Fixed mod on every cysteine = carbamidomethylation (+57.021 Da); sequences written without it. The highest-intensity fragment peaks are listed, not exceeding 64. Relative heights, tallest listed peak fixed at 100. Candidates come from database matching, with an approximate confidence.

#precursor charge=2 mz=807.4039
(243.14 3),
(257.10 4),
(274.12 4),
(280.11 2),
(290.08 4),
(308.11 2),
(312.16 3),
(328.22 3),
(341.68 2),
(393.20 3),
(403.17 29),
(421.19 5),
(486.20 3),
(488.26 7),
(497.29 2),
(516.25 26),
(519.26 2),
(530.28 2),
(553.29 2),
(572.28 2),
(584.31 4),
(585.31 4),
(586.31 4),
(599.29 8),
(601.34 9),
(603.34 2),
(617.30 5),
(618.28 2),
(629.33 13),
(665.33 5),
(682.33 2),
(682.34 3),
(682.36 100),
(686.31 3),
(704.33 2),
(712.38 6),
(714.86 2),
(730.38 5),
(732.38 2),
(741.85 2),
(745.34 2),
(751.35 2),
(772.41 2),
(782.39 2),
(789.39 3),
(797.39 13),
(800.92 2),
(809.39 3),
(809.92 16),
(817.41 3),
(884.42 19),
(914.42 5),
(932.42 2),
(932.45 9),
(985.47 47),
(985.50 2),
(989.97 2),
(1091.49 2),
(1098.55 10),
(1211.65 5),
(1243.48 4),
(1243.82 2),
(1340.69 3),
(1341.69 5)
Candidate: ICELLTSDPPGANAR [very strong, 99%]
Molecular formula: C67H112N20O24S | Precursor mass error: +3.3 ppm | Intensity explained: 75% | Bonds covered: 9 of 14 | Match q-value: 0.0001
Peaks accounted for: b2 274.12, CE internal 290.08, LLT internal 328.22, y7²⁺ 341.68, b3 403.17, y5 488.26, b4 516.25, y6 585.31, a5 601.34, b5 629.33, y7-NH3 665.33, y7 682.36, b6-H2O 712.38, b6 730.38, y14-H2O²⁺ 741.85, y8 797.39, b7 817.41, y9 884.42, b8-H2O 914.42, b8 932.45, y10 985.47, y11 1098.55, y12 1211.65, y13 1340.69, y13 M+1 1341.69

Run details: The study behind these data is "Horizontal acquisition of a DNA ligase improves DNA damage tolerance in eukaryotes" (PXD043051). The sample was taken from Adineta vaga. Experimental condition: material: whole animal soluble protein extract. The digestion used trypsin. Acquired on timsTOF Pro.